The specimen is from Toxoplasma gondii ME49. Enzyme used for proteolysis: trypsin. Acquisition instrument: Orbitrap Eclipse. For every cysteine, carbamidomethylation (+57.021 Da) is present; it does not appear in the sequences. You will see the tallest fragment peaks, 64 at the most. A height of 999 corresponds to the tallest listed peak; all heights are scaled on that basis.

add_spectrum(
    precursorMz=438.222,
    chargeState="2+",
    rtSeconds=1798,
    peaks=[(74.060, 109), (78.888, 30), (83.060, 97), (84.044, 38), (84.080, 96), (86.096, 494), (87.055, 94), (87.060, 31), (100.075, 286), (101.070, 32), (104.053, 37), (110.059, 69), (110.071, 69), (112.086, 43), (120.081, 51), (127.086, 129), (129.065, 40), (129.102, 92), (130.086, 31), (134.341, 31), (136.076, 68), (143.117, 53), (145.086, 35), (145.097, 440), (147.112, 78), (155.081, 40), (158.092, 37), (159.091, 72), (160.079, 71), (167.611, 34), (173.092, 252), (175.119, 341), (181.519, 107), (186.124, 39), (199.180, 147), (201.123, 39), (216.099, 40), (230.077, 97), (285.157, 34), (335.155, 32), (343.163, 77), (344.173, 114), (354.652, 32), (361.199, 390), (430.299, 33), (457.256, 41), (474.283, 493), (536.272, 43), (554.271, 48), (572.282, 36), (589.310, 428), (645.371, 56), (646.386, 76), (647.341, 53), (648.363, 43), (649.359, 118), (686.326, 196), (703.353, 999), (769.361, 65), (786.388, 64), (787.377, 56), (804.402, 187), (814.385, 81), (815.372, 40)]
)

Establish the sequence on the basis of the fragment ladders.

Neutral precursor mass: 874.429 Da, from m/z 438.222 at charge 2+.

Reading from the C-terminal end, the y series starts at water plus a proton (19.018):
y1 175.119: +156.101 = R
y2 361.199: +186.080 = W
y3 474.283: +113.084 = L/I
y4 589.310: +115.027 = D
y5 703.353: +114.043 = N
y6 804.402: +101.049 = T
Last y ion to MH+: 71.03 = A

So the match is ATNDLWR, and its mass works out to 874.430 Da. Note that the steps do not separate L from I.

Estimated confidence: high
Matched peaks: y5 at 703.353; imm(L/I) at 86.096; y3 at 474.283; a2 at 145.097; y4 at 589.310; y2 at 361.199; y1 at 175.119; b2 at 173.092; y5-NH3 at 686.326; y6 at 804.402; y2-NH3 at 344.173; imm(T) at 74.060; int. ND at 230.077; imm(N) at 87.055; int. NDL at 343.163; imm(W) at 159.091; y6-H2O at 786.388; y6-NH3 at 787.377; imm(R-NH3) at 112.086; y3-NH3 at 457.256; b2-H2O at 155.081; int. TN at 216.099; y1-NH3 at 158.092; y4-NH3 at 572.282